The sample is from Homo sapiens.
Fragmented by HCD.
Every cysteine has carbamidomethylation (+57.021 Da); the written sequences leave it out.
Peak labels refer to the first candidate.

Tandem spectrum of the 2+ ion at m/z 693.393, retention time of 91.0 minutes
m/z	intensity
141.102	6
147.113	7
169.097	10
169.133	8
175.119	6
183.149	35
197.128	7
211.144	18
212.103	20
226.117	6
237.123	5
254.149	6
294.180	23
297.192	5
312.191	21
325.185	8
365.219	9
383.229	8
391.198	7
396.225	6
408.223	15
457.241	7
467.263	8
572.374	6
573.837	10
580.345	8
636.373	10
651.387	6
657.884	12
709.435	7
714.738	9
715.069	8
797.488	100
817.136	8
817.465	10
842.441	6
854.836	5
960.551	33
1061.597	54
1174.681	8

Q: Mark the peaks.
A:
147.113,y1+
572.374,y6+
797.488,y8+
960.551,y9+
1061.597,y10+
1174.681,y11+
636.373,y12++
212.103,b2+
325.185,b3+
408.223,b4-H2O+
297.192,a3+
183.149,int. PI-CO
211.144,int. PI
226.117,int. PQ
294.180,int. PIT-H2O
312.191,int. PIT
396.225,int. PQGL
467.263,int. PQGLA
580.345,int. PQGLAL

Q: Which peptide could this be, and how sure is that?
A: (+43.01)-APITYPQGLALAK
Reliability: 99%